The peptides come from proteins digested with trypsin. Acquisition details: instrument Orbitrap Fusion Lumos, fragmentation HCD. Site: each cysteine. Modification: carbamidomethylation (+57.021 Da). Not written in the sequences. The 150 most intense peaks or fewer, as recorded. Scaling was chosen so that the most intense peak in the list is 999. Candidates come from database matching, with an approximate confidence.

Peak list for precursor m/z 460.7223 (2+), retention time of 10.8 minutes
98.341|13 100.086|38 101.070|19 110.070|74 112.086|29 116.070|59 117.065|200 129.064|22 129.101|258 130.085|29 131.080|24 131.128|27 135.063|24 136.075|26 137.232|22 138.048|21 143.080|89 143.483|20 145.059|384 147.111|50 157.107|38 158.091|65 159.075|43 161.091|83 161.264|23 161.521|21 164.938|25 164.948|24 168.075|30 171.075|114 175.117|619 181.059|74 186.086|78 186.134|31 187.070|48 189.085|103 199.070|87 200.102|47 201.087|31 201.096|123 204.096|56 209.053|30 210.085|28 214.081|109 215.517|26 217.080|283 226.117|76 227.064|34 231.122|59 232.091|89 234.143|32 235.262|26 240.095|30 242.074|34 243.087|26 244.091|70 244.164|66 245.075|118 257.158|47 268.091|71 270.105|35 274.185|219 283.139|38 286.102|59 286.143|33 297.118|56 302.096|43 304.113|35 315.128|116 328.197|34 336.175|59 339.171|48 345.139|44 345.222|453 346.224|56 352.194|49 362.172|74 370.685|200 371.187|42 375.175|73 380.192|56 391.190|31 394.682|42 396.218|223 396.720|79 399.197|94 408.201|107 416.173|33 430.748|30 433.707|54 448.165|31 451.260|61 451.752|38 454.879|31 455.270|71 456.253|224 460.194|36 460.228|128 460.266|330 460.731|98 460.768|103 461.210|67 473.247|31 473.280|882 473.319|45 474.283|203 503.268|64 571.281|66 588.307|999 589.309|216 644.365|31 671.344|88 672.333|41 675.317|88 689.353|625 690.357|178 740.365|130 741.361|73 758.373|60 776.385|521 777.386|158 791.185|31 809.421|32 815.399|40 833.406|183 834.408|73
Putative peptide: SGSTDQAVR 99%
Molecular formula: C35H61N13O16
Calculated mass: 919.4359 Da
Precursor mass error: -6.4 ppm
Share of listed intensity explained: 64%
Order not fixed by the main ion series: none
Assigned peaks:
immonium Q: 101.070
immonium R-NH3: 112.086
a2: 117.065
b2: 145.059
y1-H2O: 157.107
y1-NH3: 158.091
ST-CO internal: 161.091
ST-H2O internal: 171.075
y1: 175.117
ST internal: 189.085
TD-H2O internal: 199.070
QA internal: 200.102
a3: 204.096
b3-H2O: 214.081
TD internal: 217.080
b3: 232.091
DQ internal: 244.091
y2-NH3: 257.158
y2: 274.185
STD-H2O internal: 286.102
y5-NH3^2: 286.143
STD internal: 304.113
b4-H2O: 315.128
y3-NH3: 328.197
y6-H2O^2: 336.175
TDQ internal: 345.139
y3: 345.222
y3+i: 346.224
y8-H2O^2: 408.201
TDQA internal: 416.173
b5: 448.165
y4-H2O: 455.270
y4-NH3: 456.253
y4: 473.280
y4+i: 474.283
y5-NH3: 571.281
y5: 588.307
y5+i: 589.309
y6-H2O: 671.344
y6-NH3: 672.333
y6: 689.353
y6+i: 690.357
y7-H2O: 758.373
y7: 776.385
y7+i: 777.386
y8-H2O: 815.399
y8: 833.406
y8+i: 834.408